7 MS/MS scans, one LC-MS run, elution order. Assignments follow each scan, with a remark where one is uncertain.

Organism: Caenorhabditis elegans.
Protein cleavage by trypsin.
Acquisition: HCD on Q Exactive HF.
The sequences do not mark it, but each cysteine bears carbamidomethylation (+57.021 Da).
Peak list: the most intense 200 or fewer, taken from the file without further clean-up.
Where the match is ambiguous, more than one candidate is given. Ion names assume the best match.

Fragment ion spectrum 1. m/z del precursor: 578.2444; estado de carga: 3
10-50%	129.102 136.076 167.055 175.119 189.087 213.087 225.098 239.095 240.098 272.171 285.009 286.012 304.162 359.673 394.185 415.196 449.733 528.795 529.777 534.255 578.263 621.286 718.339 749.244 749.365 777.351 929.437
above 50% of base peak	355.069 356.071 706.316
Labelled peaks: 706.316 is b5; 136.076 is immonium Y; 718.339 is y6; 175.119 is y1; 621.286 is y5; 394.185 is y7-H3PO4++; 929.437 is y9-H3PO4; 415.196 is b3; 749.365 is a6; 777.351 is b6; 359.673 is y6++; 189.087 is int. ST; 534.255 is y4; 304.162 is y2
Top candidate: REEYQAAS[Phospho]PSTEER (firm, 99%)
Bonds covered: 8 of 13; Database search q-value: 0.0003

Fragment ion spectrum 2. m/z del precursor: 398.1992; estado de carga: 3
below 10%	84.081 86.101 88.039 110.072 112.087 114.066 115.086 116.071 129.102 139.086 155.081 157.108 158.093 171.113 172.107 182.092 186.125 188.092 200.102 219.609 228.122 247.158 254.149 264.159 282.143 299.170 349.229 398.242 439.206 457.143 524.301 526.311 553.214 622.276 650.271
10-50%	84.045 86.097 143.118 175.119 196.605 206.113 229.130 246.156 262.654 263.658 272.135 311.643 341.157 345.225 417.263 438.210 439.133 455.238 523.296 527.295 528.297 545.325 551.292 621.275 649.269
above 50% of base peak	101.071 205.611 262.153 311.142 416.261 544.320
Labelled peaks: 416.261 is y4; 544.320 is y5; 101.071 is immonium Q; 86.097 is immonium L/I; 175.119 is y1; 246.156 is y2; 84.045 is immonium Q-NH3; 527.295 is y5-NH3; 345.225 is y3; 621.275 is a5; 438.210 is b4-H3PO4; 439.133 is b3; 272.135 is b2; 649.269 is b5; 341.157 is b3-H3PO4; 229.130 is y2-NH3; 545.325 is y5 13C; 551.292 is b5-H3PO4; 417.263 is y4 13C; 528.297 is y5-NH3 13C; 143.118 is int. AV-CO; 171.113 is int. AV; 158.093 is y1-NH3; 622.276 is a5 13C; 88.039 is a1; 219.609 is b4-H3PO4++; 200.102 is int. QA; 299.170 is int. QAV; 157.108 is y1-H2O; 112.087 is immonium R-NH3; 247.158 is y2 13C; 650.271 is b5 13C; 172.107 is int. QA-CO
Top candidate: DRS[Phospho]PIQAVAR (firm, 99%)
Bonds covered: 7 of 9; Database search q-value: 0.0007

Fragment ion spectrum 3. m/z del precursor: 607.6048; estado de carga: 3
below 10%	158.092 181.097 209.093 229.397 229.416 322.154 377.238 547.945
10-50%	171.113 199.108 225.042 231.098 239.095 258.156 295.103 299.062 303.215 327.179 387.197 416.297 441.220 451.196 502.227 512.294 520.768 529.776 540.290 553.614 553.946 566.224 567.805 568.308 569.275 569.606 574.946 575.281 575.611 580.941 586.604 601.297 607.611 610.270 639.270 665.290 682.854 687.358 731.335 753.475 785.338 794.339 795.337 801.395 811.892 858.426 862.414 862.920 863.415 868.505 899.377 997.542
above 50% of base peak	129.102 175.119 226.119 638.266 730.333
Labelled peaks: 175.119 is y1; 638.266 is b5; 730.333 is y6-CH4SO; 665.290 is y5; 794.339 is y6; 601.297 is y5-CH4SO; 258.156 is b2; 540.290 is b5-H3PO4; 574.946 is p-H3PO4+++; 566.224 is y4; 575.281 is p-H3PO4+++ 13C; 687.358 is b6-H3PO4; 899.377 is b7; 327.179 is b3-H3PO4; 785.338 is b6; 858.426 is y7-CH4SO; 502.227 is y4-CH4SO; 529.776 is b9-H3PO4++; 731.335 is y6-CH4SO 13C; 575.611 is p-H3PO4+++ 13C2; 451.196 is y3; 387.197 is y3-CH4SO; 795.337 is y6 13C; 639.270 is b5 13C; 610.270 is a5; 441.220 is b4-H3PO4; 801.395 is b7-H3PO4; 322.154 is y2; 158.092 is y1-NH3
Top candidate: RTS[Phospho]NVFNKEVDEM[Oxidation]R (good, 85%) / RT[Phospho]SNVFNKEVDEM[Oxidation]R (speculative, 10%)
Localization is not certain.
Bonds covered: 10 of 13; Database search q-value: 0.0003

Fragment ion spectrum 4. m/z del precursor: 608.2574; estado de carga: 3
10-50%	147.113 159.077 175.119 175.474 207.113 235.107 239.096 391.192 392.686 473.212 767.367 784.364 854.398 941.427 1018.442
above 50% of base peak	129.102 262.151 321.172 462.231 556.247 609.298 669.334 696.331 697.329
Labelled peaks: 462.231 is y4; 696.331 is y6; 262.151 is y2; 556.247 is b5-H3PO4; 669.334 is b6-H3PO4; 697.329 is y6 13C; 175.119 is y1; 854.398 is y8; 391.192 is y3; 207.113 is int. SF-CO; 784.364 is b7-H3PO4; 392.686 is b7-H3PO4++; 767.367 is y7; 941.427 is y9; 473.212 is b4; 235.107 is int. SF; 159.077 is int. SA
Top candidate: DRSNT[Phospho]IDSSASFAESR (fair, 65%) / DRS[Phospho]NTIDSSASFAESR (speculative, 35%)
Localization is not certain.

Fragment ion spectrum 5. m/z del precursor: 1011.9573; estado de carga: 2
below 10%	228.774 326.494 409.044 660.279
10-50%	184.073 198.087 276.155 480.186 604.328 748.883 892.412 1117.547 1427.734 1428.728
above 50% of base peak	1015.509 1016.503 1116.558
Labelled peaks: 1015.509 is y9; 1116.558 is y10; 1427.734 is y13; 748.883 is y14-H3PO4++; 604.328 is y5; 1428.728 is y13 13C; 276.155 is y2
Top candidate: EGGGQS[Phospho]PTLTPENANTIEK (good, 90%)
Bonds covered: 5 of 18; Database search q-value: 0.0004

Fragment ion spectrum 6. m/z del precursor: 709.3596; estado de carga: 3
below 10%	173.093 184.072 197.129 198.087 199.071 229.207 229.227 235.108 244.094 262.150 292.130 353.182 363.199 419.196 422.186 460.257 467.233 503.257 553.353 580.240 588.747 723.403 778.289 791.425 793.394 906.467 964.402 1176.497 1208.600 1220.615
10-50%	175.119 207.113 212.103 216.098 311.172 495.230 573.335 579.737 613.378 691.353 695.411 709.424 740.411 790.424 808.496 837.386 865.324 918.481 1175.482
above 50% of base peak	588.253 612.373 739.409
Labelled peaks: 612.373 is y6; 695.411 is y7-H3PO4; 613.378 is y6 13C; 918.481 is b9; 790.424 is b8; 691.353 is b7; 495.230 is b5; 808.496 is y8-H3PO4; 791.425 is b8 13C; 173.093 is b2; 1220.615 is b12; 1208.600 is y11; 906.467 is y8; 793.394 is y7; 503.257 is b10++
Top candidate: ATQGHPVVQSSQIT[Phospho]PPISAK (good, 90%)
Bonds covered: 9 of 19; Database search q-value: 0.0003

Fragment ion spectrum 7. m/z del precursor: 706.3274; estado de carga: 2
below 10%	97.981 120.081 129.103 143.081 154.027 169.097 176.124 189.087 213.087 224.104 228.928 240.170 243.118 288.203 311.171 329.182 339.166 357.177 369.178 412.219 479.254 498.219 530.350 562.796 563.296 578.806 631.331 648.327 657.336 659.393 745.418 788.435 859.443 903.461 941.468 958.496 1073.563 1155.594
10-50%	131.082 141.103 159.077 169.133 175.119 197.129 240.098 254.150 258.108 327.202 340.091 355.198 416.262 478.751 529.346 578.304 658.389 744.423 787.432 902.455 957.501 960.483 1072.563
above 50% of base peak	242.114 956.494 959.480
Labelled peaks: 959.480 is y8; 242.114 is b3-H3PO4; 960.483 is y8 13C; 787.432 is y6; 902.455 is y7; 578.304 is y10-H3PO4++; 416.262 is y3; 1072.563 is y9; 340.091 is b3; 658.389 is y5; 355.198 is b4-H3PO4; 175.119 is y1; 159.077 is b2; 529.346 is y4; 131.082 is a2; 578.806 is y10-H3PO4++ 13C; 288.203 is y2; 1073.563 is y9 13C; 903.461 is y7 13C; 788.435 is y6 13C; 412.219 is b5-H3PO4; 1155.594 is y10-H3PO4; 243.118 is b3-H3PO4 13C; 657.336 is p-H3PO4++; 659.393 is y5 13C; 530.350 is y4 13C; 941.468 is y8-H2O; 176.124 is y1 13C
Top candidate: SAT[Phospho]LGDEEIQLR (firm, 99%)
Bonds covered: 10 of 11; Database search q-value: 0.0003